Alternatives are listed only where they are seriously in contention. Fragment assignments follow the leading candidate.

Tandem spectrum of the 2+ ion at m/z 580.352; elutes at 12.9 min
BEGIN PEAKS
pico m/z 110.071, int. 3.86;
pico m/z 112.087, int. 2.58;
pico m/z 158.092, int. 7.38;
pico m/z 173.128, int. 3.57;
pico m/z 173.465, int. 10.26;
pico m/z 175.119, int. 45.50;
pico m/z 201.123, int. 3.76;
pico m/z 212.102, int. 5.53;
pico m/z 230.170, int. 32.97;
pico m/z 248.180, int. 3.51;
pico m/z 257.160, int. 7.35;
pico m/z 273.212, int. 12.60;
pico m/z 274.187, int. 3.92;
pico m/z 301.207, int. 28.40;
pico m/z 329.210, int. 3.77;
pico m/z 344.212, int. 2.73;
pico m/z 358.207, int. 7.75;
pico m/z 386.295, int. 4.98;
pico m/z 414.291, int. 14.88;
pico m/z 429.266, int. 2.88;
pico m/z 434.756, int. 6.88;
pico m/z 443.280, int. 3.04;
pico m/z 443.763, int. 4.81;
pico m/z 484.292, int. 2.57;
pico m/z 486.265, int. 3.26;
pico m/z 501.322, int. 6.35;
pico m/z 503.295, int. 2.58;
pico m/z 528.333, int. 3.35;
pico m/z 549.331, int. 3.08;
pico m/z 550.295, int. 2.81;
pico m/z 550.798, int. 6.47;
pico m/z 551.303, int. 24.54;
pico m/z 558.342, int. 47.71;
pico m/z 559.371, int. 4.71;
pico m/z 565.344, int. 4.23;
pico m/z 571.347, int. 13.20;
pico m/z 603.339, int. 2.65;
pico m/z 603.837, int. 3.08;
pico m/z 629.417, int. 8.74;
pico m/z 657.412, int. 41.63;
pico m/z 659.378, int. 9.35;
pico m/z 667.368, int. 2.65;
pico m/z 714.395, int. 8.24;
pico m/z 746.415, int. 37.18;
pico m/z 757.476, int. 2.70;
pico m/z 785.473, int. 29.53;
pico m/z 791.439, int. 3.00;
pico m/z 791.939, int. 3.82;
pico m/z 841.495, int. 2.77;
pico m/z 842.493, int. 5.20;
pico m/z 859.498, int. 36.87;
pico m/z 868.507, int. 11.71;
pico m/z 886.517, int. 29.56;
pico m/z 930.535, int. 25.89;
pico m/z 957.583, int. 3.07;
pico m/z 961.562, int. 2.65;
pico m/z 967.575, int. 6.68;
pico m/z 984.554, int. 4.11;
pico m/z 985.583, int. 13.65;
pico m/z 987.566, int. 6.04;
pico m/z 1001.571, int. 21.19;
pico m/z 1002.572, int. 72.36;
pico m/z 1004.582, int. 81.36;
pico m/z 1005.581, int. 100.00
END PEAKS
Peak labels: y1 at 175.119; y2 at 274.187; y4 at 503.295; y6 at 659.378; y7 at 746.415; y8 at 859.498; b1 at 301.207; b2 at 414.291; b3 at 501.322; b4 at 558.342; b5 at 657.412; b6 at 785.473; b7 at 886.517; b8 at 985.583; y1-NH3 at 158.092; y2-NH3 at 257.160; y3-NH3 at 358.207; y4-NH3 at 486.265; y8-H2O at 841.495; b7-H2O at 868.507; b8-H2O at 967.575; a1 at 273.212; a2 at 386.295; a5 at 629.417; a6 at 757.476; precursor-H2O++ at 571.347; int IS-CO at 173.128; int IS at 201.123; immonium R-NH3 at 112.087; whole tag at 230.170
Sequence: [TMT6plex]-AISGVQTVR (99%)
Molecular formula: C47[13C]4H91N14[15N]O15
Calculated monoisotopic mass: 1158.6924 Da
Explained intensity: 52%
Bond coverage: 8 of 8
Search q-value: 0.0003
Protein: Eukaryotic translation initiation factor 2 subunit gamma (CTHT_0054370, G0SBQ1)
Neutral mass: 1158.689 Da

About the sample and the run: Sample origin: Thermochaetoides thermophila. Conditions of this sample: strain: CGMCC 3.17990; material: mycelium; medium: CCM medium; time: 3 days growth; temperature: 30, 50 and 55 °C mixed in one TMT set; fraction: 1. Digestion was done with trypsin. Which instrument and fragmentation? Q Exactive Plus and HCD.